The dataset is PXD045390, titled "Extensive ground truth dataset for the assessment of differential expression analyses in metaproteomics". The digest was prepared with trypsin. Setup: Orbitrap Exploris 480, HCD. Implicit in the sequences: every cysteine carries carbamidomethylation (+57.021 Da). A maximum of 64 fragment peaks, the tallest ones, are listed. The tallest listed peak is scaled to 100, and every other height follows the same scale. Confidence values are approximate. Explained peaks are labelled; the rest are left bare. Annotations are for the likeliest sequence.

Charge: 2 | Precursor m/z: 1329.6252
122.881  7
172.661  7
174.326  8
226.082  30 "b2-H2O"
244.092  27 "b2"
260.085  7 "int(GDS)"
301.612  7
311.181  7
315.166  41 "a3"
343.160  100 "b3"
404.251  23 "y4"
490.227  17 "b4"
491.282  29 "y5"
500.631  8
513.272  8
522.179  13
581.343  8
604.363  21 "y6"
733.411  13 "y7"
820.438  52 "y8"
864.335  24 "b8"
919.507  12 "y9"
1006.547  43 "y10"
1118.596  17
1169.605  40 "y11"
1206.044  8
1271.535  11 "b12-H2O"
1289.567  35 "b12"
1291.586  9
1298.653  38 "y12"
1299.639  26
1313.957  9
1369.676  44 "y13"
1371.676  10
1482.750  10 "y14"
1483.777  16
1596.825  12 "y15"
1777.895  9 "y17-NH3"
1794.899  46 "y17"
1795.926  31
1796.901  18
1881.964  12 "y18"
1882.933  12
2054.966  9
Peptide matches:
1) (ac)-SNVFDGDSPTNLAEYSVSELSGSIK (prob. 99%)
Modified residues: acetylation on the N-terminus | Elemental formula: C114H176N28O45 | Error: +0.5 ppm | Share of listed intensity explained: 74% | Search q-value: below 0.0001